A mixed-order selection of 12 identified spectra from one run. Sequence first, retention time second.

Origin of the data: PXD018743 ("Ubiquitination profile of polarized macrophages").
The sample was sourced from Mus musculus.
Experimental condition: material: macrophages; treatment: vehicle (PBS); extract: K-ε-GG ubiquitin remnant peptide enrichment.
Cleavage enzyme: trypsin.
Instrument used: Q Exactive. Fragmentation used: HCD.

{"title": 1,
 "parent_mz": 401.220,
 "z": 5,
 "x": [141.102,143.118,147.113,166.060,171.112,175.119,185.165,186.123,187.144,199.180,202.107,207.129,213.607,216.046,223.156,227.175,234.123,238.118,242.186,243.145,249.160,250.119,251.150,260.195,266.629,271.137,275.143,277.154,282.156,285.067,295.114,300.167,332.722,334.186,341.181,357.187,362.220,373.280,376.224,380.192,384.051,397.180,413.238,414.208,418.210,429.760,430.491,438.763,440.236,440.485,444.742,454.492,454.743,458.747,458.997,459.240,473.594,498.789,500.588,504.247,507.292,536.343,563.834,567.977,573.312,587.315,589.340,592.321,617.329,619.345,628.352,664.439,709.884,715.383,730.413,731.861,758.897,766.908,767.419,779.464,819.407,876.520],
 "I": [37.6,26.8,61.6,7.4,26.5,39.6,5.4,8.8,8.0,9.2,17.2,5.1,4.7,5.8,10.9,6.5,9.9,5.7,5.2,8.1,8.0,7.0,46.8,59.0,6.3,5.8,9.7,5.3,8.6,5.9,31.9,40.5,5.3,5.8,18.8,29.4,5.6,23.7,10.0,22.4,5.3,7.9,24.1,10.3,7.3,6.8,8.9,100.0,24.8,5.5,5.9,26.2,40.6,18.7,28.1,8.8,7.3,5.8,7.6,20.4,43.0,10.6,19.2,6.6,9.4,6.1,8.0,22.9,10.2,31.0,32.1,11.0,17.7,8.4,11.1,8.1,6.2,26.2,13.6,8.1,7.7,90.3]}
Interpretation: LGGK(+114.04)NYELHPDKYILK [almost certain]
Ions assigned: y1 147.113, y2 260.195, y3 373.280, y3++ 187.144, y4 536.343, y5 664.439, y5++ 332.722, y6 779.464, y7 876.520, y7++ 438.763, y8++ 507.292, y9++ 563.834, y9+++ 376.224, y10++ 628.352, y11++ 709.884, y11+++ 473.594, y12++ 766.908, y13+++ 592.321, b2 171.112, y2-H2O 242.186, y7-H2O++ 429.760, y10-H2O++ 619.345, a2 143.118, IL-CO internal 199.180, LH-CO internal 223.156, IL internal 227.175, YI-CO internal 249.160, LH internal 251.150, YI internal 277.154, GK(+114.04) internal 300.167, PDK internal 341.181, K(+114.04)N internal 357.187, ELH internal 380.192, GK(+114.04)N internal 414.208, PDKY internal 504.247, PDKYI internal 617.329, PDKYIL internal 730.413
Eluted at 45.4 min

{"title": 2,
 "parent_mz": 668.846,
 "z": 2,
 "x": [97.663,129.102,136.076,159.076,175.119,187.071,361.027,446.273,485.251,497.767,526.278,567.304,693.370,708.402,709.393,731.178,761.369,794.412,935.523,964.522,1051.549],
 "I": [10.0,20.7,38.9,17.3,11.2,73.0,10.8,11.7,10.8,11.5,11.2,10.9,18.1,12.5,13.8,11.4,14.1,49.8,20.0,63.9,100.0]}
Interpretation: GEVSGLTK(+114.04)EFR [almost certain]
Ions assigned: y1 175.119, y4 693.370, y5 794.412, y7 964.522, y8 1051.549, y8++ 526.278, b2 187.071, y9-NH3++ 567.304, a2 159.076
Eluted at 44.3 min

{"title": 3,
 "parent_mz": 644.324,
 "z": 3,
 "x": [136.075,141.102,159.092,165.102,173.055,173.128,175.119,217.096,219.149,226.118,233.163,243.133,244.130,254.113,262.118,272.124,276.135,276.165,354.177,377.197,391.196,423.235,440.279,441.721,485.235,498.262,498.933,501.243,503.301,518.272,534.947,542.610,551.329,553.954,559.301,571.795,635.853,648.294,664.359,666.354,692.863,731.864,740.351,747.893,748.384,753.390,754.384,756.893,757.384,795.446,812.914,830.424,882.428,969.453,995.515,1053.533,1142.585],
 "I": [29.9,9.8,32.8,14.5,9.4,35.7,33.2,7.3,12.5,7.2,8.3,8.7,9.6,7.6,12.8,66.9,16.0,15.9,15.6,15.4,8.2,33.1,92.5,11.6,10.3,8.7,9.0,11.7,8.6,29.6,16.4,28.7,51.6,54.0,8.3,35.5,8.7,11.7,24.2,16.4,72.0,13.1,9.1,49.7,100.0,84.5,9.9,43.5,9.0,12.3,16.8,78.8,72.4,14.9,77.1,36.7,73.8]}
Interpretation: GDVFQK(+114.04)FIESDKFTR [almost certain]
Ions assigned: y1 175.119, y2 276.165, y3 423.235, y4 551.329, y5 666.354, y6 753.390, y6++ 377.197, y7 882.428, y7++ 441.721, y8 995.515, y8++ 498.262, y9 1142.585, y9++ 571.795, y10++ 692.863, y11++ 756.893, y12++ 830.424, y12+++ 553.954, b2 173.055, b3 272.124, y11-H2O++ 747.893, y11-NH3++ 748.384, b3-H2O 254.113, a3 244.130, IE internal 243.133, FQ internal 276.135, DKF internal 391.196, FQK(+114.04) internal 518.272
Eluted at 64.3 min

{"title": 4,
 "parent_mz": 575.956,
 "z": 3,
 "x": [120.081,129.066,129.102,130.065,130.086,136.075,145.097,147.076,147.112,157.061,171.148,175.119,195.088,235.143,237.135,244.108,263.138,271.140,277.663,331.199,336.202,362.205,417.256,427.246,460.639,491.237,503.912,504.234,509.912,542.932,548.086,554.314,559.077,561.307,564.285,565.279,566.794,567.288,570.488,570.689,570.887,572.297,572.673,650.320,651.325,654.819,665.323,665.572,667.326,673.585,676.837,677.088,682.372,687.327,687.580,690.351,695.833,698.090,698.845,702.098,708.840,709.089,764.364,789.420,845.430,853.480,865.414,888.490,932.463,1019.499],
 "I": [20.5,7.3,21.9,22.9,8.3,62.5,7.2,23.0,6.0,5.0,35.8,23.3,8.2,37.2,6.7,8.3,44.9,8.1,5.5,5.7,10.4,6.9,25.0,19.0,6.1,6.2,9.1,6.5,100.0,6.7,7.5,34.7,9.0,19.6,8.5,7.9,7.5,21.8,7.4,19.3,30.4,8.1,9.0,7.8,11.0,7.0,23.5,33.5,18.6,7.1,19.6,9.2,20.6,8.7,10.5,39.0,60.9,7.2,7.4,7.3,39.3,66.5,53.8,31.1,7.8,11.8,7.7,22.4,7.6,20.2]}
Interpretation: VVHGWQSSYQHK(+114.04)R [almost certain]
Ions assigned: y1 175.119, y2 417.256, y3 554.314, y3++ 277.663, y4 682.372, y5 845.430, y6 932.463, y7 1019.499, y9++ 667.326, y10++ 695.833, y11++ 764.364, y11+++ 509.912, y12+++ 542.932, b3 336.202, y8-H2O++ 565.279, a2 171.148, immonium Y 136.075
Eluted at 25.7 min

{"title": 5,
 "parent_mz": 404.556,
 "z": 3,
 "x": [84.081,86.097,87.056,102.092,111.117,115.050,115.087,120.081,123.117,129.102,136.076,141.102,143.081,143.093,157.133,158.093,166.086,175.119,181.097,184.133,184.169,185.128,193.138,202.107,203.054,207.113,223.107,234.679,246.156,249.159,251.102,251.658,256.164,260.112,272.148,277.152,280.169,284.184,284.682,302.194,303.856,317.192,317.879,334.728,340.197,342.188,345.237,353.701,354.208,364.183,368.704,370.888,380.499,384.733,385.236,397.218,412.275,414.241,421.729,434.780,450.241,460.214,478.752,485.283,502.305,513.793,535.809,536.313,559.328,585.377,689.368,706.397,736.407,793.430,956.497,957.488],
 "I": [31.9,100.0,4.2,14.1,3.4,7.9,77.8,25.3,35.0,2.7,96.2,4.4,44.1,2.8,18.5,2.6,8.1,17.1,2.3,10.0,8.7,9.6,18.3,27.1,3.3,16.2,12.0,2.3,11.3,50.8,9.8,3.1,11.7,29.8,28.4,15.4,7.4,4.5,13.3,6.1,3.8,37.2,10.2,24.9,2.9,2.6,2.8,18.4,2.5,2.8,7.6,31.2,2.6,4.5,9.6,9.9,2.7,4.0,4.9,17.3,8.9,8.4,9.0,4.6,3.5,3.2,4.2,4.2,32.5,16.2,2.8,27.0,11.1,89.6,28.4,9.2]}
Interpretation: AALYSFK(+114.04)AAR [almost certain]
Ions assigned: y1 175.119, y2 246.156, y3 317.192, y4 559.328, y4++ 280.169, y5 706.397, y5++ 353.701, y6 793.430, y6++ 397.218, y7 956.497, y7++ 478.752, b2 143.081, b3 256.164, y1-NH3 158.093, y5-NH3 689.368, a2 115.087, AL-CO internal 157.133, AL internal 185.128, YS-CO internal 223.107, LY-CO internal 249.159, YS internal 251.102, LY internal 277.152, LYS internal 364.183, immonium L/I 86.097, immonium F 120.081, immonium Y 136.076
Eluted at 42.2 min

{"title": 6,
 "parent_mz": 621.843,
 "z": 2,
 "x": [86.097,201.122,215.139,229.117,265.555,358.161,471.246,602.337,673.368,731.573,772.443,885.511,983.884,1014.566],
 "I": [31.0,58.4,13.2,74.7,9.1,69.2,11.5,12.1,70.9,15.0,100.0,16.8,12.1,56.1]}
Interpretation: VEEIVAK(+114.04)NAR [almost certain]
Ions assigned: y4 602.337, y5 673.368, y6 772.443, y7 885.511, y8 1014.566, b2 229.117, b3 358.161, b4 471.246, a2 201.122, immonium L/I 86.097
Eluted at 27.0 min

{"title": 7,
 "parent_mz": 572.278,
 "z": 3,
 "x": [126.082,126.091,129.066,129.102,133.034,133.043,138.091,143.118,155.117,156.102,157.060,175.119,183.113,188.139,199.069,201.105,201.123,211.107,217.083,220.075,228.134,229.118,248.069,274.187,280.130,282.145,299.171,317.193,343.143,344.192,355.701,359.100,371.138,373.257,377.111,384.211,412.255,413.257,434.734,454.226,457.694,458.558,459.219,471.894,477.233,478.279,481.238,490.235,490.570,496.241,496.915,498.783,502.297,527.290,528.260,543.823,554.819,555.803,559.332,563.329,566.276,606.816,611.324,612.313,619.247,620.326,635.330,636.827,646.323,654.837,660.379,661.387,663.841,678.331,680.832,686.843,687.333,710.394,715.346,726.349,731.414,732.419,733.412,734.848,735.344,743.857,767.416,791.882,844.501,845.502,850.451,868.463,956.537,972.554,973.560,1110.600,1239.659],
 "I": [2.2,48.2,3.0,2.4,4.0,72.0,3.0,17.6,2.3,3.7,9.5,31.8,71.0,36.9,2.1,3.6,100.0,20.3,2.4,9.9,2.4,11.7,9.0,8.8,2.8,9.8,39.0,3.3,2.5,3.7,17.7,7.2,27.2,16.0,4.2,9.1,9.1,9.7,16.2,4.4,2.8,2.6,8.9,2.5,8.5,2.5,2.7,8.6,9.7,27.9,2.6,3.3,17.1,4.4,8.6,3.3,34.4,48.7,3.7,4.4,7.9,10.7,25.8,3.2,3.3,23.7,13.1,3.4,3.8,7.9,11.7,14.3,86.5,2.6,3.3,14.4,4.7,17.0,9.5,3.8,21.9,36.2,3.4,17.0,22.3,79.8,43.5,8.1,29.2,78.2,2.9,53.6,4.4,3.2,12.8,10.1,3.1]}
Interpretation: EVC(+57.02)SEK(+114.04)TGHAEVVR [almost certain]
Ions assigned: y1 175.119, y2 274.187, y3 373.257, y4 502.297, y6 710.394, y6++ 355.701, y7 767.416, y7++ 384.211, y8 868.463, y8++ 434.734, y9 1110.600, y9++ 555.803, y10++ 620.326, y11++ 663.841, y12++ 743.857, y12+++ 496.241, b2 229.118, y8-H2O 850.451, y10-H2O++ 611.324, y11-H2O++ 654.837, y12-H2O++ 734.848, y12-NH3++ 735.344, b2-H2O 211.107, b3-H2O 371.138, a2 201.123, p-H2O+++ 566.276, SE-H2O internal 199.069, SE internal 217.083, C(+57.02)S-CO internal 220.075, C(+57.02)S internal 248.069, K(+114.04)T internal 344.192, C(+57.02)SE-H2O internal 359.100, C(+57.02)SE internal 377.111, SEK(+114.04) internal 459.219, C(+57.02)SEK(+114.04) internal 619.247, immonium C(cam) 133.043
Eluted at 22.2 min

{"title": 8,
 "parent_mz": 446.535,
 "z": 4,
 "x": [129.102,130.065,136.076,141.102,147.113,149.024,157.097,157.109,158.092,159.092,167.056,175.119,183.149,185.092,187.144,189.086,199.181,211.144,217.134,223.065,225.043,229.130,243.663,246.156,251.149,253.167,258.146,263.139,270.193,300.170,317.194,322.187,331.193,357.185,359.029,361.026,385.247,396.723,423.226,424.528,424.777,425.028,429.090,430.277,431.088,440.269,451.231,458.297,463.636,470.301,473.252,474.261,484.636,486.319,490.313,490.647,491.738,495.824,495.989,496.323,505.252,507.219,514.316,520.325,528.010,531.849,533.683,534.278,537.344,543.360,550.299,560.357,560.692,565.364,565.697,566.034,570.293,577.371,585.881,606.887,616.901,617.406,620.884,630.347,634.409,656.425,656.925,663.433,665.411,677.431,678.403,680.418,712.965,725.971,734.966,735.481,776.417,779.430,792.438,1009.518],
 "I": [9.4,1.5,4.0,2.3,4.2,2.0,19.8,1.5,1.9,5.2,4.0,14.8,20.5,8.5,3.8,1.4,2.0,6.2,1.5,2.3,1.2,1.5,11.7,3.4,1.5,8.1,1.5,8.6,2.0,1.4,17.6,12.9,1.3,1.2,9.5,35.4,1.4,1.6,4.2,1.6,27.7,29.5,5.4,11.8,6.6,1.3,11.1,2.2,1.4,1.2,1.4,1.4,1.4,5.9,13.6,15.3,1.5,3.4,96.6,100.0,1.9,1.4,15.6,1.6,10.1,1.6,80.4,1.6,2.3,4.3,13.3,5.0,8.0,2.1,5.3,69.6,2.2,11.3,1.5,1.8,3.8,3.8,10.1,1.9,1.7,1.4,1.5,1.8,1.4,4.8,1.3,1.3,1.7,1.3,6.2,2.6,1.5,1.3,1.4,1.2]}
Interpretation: SPLPRGIIRIHLLAAR [almost certain]
Ions assigned: y1 175.119, y2 246.156, y3 317.194, y4 430.277, y5 543.360, y6 680.418, y9++ 531.849, y11++ 616.901, y12+++ 463.636, y13+++ 495.989, y14+++ 533.683, y15+++ 566.034, y15++++ 424.777, b2 185.092, b11++ 620.884, b12++ 677.431, y1-H2O 157.109, y1-NH3 158.092, y2-NH3 229.130, y3-NH3 300.170, y13-NH3++ 734.966, a2 157.097, PL-CO internal 183.149, PL internal 211.144, IH internal 251.149, IR internal 270.193, y15++++ iso1 425.028, y13+++ iso1 496.323, y11++ iso1 617.406
Eluted at 56.4 min

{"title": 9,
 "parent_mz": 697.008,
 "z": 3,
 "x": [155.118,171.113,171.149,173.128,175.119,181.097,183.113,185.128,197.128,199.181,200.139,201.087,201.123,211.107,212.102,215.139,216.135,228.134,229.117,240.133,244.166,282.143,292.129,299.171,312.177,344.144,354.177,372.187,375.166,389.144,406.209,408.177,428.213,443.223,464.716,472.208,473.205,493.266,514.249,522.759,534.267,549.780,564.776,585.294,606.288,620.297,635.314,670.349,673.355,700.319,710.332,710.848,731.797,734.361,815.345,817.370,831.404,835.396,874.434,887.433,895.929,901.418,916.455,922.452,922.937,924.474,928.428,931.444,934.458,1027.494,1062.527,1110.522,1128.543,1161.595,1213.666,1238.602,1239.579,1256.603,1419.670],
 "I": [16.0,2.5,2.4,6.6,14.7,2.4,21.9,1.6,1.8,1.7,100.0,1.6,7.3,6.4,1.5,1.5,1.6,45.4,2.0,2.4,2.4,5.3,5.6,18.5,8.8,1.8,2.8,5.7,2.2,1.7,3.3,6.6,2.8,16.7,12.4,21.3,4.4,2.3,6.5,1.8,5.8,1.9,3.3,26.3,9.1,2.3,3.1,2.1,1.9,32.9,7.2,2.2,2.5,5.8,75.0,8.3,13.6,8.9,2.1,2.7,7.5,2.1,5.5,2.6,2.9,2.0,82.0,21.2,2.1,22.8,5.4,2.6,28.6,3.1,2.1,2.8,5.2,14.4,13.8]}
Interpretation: NLAEK(+114.04)YQTVIDDIC(+57.02)HR [almost certain]
Ions assigned: y1 175.119, y2 312.177, y3 472.208, y4 585.294, y5 700.319, y6 815.345, y6++ 408.177, y7 928.428, y7++ 464.716, y8 1027.494, y8++ 514.249, y9 1128.543, y9++ 564.776, y10 1256.603, y11 1419.670, y11++ 710.332, y12++ 831.404, y13++ 895.929, y14++ 931.444, b2 228.134, b3 299.171, b4 428.213, b5 670.349, b8 1062.527, b9 1161.595, y10-H2O 1238.602, y10-NH3 1239.579, y10-NH3++ 620.297, y14-NH3++ 922.937, b2-NH3 211.107, b3-NH3 282.143, b8-H2O++ 522.759, a2 200.139, TV-CO internal 173.128, TV-H2O internal 183.113, LA internal 185.128, AE internal 201.087, TV internal 201.123, ID internal 229.117, YQ internal 292.129, IDD internal 344.144, EK(+114.04)-H2O internal 354.177, EK(+114.04) internal 372.187, K(+114.04)Y internal 406.209, AEK(+114.04) internal 443.223, K(+114.04)YQ internal 534.267, AEK(+114.04)Y internal 606.288, K(+114.04)YQT internal 635.314
Eluted at 67.4 min

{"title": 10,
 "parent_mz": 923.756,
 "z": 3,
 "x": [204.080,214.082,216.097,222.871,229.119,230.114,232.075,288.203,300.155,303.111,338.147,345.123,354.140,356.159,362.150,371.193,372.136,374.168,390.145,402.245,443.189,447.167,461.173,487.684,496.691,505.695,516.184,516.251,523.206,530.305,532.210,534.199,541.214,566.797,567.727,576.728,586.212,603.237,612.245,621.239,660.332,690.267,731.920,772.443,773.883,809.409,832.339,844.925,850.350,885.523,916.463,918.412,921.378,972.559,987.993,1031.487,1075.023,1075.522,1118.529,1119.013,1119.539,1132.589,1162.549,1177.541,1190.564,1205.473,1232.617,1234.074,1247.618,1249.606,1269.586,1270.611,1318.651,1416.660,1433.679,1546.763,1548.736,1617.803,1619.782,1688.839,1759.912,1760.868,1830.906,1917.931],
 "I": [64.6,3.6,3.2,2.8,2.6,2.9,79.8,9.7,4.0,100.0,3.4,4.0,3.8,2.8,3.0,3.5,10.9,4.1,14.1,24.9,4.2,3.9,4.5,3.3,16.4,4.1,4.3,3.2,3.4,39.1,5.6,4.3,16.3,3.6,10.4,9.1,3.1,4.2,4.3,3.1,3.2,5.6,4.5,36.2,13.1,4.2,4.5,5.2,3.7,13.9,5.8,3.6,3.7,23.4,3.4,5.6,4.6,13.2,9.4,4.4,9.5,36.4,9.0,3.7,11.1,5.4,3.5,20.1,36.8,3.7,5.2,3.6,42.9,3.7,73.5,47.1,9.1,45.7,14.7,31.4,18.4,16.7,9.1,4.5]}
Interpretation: C(+57.02)AASGSSSSGSAAAALDADC(+57.02)SLK(+114.04)QNLR [almost certain]
Ions assigned: y2 288.203, y3 402.245, y4 530.305, y5 772.443, y6 885.523, y7 972.559, y8 1132.589, y8++ 566.797, y9 1247.618, y10 1318.651, y11 1433.679, y12 1546.763, y12++ 773.883, y13 1617.803, y13++ 809.409, y14 1688.839, y14++ 844.925, y16 1830.906, y17 1917.931, y18++ 987.993, y19++ 1031.487, y20++ 1075.023, y21++ 1118.529, y23++ 1190.564, y24++ 1234.074, y25++ 1269.586, b2 232.075, b3 303.111, b4 390.145, b5 447.167, b6 534.199, b7 621.239, y11-NH3 1416.660, b4-H2O 372.136, b6-H2O 516.184, b15-H2O 1205.473, a2 204.080, a4 362.150, ASG internal 216.097, LD internal 229.119, AAS internal 230.114, ALD internal 300.155, AALD internal 371.193
Eluted at 50.0 min

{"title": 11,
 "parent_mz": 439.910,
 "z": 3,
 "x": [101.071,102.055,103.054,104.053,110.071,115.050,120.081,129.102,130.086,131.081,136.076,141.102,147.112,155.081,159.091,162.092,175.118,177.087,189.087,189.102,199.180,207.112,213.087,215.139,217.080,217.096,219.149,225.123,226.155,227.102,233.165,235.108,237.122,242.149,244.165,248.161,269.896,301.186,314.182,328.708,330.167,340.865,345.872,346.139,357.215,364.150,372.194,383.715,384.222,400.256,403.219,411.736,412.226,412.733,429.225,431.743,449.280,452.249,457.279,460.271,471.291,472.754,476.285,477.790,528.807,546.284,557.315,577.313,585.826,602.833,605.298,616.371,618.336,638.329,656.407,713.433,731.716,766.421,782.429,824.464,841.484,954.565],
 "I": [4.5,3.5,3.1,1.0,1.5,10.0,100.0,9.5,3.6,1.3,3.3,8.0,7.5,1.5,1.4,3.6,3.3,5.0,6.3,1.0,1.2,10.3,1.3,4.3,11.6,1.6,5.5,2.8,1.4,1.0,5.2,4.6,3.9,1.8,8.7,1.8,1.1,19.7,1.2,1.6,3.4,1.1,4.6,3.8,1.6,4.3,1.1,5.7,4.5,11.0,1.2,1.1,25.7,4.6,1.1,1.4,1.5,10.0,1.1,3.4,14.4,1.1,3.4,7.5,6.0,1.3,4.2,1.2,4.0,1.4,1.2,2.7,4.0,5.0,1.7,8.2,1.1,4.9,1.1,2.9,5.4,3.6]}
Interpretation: FSELQK(+114.04)AVGPK [almost certain]
Ions assigned: y1 147.112, y2 244.165, y3 301.186, y4 400.256, y5 471.291, y6 713.433, y6++ 357.215, y7 841.484, y8 954.565, y8++ 477.790, y10++ 585.826, b2 235.108, b3 364.150, b5 605.298, y1-H2O 129.102, y1-NH3 130.086, y2-H2O 226.155, y7-NH3 824.464, y7-NH3++ 412.733, b2-H2O 217.096, b3-H2O 346.139, a2 207.112, GP internal 155.081, SE-CO internal 189.087, SE internal 217.080, LQ internal 242.149, K(+114.04)A internal 314.182, SEL internal 330.167, immonium Q 101.071, immonium E 102.055, immonium F 120.081
Eluted at 37.5 min

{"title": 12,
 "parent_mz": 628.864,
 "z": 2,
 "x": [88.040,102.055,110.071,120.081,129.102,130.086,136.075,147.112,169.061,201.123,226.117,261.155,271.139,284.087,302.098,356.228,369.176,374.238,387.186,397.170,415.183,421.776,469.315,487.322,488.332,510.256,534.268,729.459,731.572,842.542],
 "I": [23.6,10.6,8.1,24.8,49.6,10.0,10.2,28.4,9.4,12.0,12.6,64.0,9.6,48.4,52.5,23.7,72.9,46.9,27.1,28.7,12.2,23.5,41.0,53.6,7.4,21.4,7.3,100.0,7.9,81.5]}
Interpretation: EGDIIK(+114.04)ILNK [almost certain]
Ions assigned: y1 147.112, y2 261.155, y3 374.238, y4 487.322, y5 729.459, y6 842.542, y6++ 421.776, b3 302.098, b4 415.183, y1-H2O 129.102, y1-NH3 130.086, y3-H2O 356.228, y4-H2O 469.315, b2-H2O 169.061, b3-H2O 284.087, b4-H2O 397.170, b5-H2O 510.256, a1 102.055, a4 387.186, immonium D 88.040
Eluted at 52.6 min